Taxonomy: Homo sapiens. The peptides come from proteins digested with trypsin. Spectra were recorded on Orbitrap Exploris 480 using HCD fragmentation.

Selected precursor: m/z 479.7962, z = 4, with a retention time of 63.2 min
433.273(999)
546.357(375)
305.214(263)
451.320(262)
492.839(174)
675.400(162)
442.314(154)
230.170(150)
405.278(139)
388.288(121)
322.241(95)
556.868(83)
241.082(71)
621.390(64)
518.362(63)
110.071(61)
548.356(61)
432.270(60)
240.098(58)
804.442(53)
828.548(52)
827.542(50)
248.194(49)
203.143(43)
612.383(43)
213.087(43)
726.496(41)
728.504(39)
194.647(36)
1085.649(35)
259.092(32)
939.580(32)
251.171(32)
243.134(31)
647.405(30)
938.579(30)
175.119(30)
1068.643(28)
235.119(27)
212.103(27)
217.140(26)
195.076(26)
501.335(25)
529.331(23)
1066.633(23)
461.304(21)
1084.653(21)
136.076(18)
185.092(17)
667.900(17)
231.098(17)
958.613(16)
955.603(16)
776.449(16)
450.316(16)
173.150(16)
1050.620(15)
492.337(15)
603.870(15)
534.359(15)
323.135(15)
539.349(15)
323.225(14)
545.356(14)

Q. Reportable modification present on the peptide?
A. Yes, it has a TMTpro tag on the N-terminus, a TMTpro tag on K7 and a TMTpro tag on K8.

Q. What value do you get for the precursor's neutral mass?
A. The expression (m/z − 1.00728) × 4 evaluates to 1915.156 Da.

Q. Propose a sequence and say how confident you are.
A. [TMTpro]-QIEEQTK[TMTpro]K[TMTpro] (confidence 99%)

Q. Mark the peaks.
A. 433.273 = b1+ | 546.357 = b2+ | 305.214 = intact tag | 451.320 = y1+ | 492.839 = y3++ | 675.400 = b3+ | 442.314 = y2++ | 405.278 = a1+ | 556.868 = y4++ | 241.082 = EE-H2O internal | 621.390 = y5++ | 518.362 = a2+ | 548.356 = y4-NH3++ | 804.442 = b4+ | 612.383 = y5-H2O++ | 259.092 = EE internal | 243.134 = IE internal | 647.405 = a3+ | 529.331 = b2-NH3+ | 231.098 = EE-CO internal | 776.449 = a4+ | 534.359 = TK[TMTpro] internal

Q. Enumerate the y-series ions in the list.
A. y1, y2, y3, y4 and y5.

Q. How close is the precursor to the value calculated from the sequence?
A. The calculated value is m/z 479.7963, and the resulting error is -0.2 ppm.

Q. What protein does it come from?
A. Moesin (MSN, P26038), residues 353 to 360.